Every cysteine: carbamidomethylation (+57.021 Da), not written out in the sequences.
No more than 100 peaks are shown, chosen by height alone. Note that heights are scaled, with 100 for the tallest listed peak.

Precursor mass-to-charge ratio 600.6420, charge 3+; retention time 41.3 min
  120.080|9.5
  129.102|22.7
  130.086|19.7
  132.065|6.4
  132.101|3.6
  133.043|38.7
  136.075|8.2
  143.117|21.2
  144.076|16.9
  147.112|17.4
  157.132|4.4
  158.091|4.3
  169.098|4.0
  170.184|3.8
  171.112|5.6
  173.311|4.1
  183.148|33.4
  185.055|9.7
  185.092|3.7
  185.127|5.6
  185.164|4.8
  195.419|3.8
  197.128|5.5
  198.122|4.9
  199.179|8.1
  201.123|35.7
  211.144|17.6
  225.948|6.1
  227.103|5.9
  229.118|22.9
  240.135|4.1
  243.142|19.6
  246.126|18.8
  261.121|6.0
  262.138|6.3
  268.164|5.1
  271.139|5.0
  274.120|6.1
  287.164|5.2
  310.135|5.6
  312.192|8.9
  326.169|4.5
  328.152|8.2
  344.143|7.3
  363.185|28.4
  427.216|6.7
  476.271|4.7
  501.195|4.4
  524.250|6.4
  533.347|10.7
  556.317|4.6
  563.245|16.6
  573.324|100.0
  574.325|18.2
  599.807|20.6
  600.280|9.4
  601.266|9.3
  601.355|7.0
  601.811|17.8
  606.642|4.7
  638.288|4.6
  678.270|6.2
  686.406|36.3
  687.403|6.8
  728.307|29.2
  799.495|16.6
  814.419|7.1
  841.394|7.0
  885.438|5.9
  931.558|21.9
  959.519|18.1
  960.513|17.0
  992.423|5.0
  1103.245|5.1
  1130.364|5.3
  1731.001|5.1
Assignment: VEDPETGLCLLPLTDK
ID confidence: 99%
Elemental formula: C78H130N18O28S | Theoretical neutral mass: 1798.9023 Da | Organism: Homo sapiens
Marked peaks: 573.324 is y5+; 133.043 is immonium C(cam); 686.406 is y6+; 201.123 is a2+; 183.148 is int. LP-CO; 728.307 is b7+; 363.185 is y3+; 229.118 is b2+; 129.102 is y1-H2O+; 143.117 is int. GL-CO; 130.086 is y1-NH3+; 246.126 is int. LC-CO; 574.325 is y5+ M+1; 959.519 is y8+; 211.144 is int. LP; 147.112 is y1+; 799.495 is y7+; 312.192 is int. PLT; 328.152 is int. PET; 344.143 is b3+; 841.394 is b8+; 687.403 is y6+ M+1; 427.216 is int. PLTD; 262.138 is y2+; 274.120 is int. LC; 227.103 is int. PE; 171.112 is int. GL; 287.164 is y5++; 476.271 is y4+; 556.317 is y10-H2O++

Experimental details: Sampled organism(s): Homo sapiens. The sample: material: primary proximal tubular epithelial cells; method: SILAC spike-in (heavy reference), Q Exactive. Spectra were acquired by HCD fragmentation.